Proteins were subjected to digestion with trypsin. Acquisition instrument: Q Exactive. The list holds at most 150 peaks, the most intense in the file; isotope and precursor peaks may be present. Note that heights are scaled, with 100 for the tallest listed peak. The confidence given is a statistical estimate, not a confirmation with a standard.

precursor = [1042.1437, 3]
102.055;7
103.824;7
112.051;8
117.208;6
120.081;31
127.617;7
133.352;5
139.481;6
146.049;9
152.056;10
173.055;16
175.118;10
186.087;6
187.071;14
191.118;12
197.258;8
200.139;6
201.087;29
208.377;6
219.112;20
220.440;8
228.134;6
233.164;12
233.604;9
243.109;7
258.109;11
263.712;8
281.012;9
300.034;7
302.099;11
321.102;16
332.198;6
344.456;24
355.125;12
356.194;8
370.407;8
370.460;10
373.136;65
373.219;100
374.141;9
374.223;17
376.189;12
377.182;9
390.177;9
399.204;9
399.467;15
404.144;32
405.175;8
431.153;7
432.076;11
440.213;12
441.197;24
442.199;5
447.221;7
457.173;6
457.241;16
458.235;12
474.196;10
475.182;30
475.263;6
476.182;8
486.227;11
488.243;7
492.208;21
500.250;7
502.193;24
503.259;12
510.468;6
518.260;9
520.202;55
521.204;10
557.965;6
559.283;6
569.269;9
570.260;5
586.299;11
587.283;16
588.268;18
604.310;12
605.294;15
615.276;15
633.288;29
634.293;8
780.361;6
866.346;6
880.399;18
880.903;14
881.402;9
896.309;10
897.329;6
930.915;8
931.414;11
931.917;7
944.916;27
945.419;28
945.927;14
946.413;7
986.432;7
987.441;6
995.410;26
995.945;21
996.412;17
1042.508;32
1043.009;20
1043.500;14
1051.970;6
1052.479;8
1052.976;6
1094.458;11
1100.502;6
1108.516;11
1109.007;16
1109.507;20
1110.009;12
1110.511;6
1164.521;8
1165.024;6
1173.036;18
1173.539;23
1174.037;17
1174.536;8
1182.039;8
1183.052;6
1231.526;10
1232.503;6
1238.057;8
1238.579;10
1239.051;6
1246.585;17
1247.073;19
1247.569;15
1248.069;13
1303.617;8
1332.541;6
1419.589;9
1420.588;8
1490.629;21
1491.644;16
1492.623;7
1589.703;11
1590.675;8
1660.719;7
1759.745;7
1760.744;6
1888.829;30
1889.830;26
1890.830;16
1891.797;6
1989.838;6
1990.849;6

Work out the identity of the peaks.
E immonium at 102.055, F immonium at 120.081, b2 at 173.055, y1 at 175.118, internal AN at 186.087, internal GE at 187.071, internal AF-CO at 191.118, internal NI-CO at 200.139, internal EA at 201.087, internal AF at 219.112, internal NI at 228.134, internal GAN at 243.109, internal GEA at 258.109, b3 at 302.099, internal AFL at 332.198, b4-H2O at 355.125, y3-NH3 at 356.194, b4 at 373.136, y3 at 373.219, b4 13C at 374.141, y3 13C at 374.223, internal FGAN at 390.177, internal PMAV at 399.204, internal GEAF at 405.175, y4 at 488.243, a5 at 492.208, b5-H2O at 502.193, b5 at 520.202, b5 13C at 521.204, a6 at 605.294, b6-H2O at 615.276, b6 at 633.288, b6 13C at 634.293, b7 at 780.361, y5 at 896.309, y15^2 at 944.916, y15^2 13C at 945.419, y15^2 13C2 at 945.927, y16-H2O^2 at 986.432, y6 at 995.410, y6 13C at 996.412, y17^2 at 1051.970, y17^2 13C at 1052.479, y17^2 13C2 at 1052.976, y7 at 1094.458, y18-NH3^2 at 1100.502, y20-NH3^2 at 1164.521, y20-NH3^2 13C at 1165.024, y20^2 at 1173.036, y20^2 13C at 1173.539, y20^2 13C2 at 1174.037, y20^2 13C3 at 1174.536, y8 at 1231.526, y21-NH3^2 at 1238.057, y21^2 at 1246.585, y9 at 1332.541, y10 at 1419.589, y10 13C at 1420.588, y11 at 1490.629, y11 13C at 1491.644, y12 at 1589.703, y13 at 1660.719, y15 at 1888.829, y15 13C at 1889.830, y15 13C2 at 1890.830, y16 at 1989.838, y16 13C at 1990.849

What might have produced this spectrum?
DGEAFLFGANITPMAVASTHVVC(+305.07)DPTR [fairly high]

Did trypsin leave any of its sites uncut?
Zero.

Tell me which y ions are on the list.
y1, y3, y4, y5, y6, y7, y8, y9, y10, y11, y12, y13, y15, y16, y17, y20 and y21.

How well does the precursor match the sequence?
Compared with the calculated m/z (1042.1439), the error amounts to -0.2 ppm.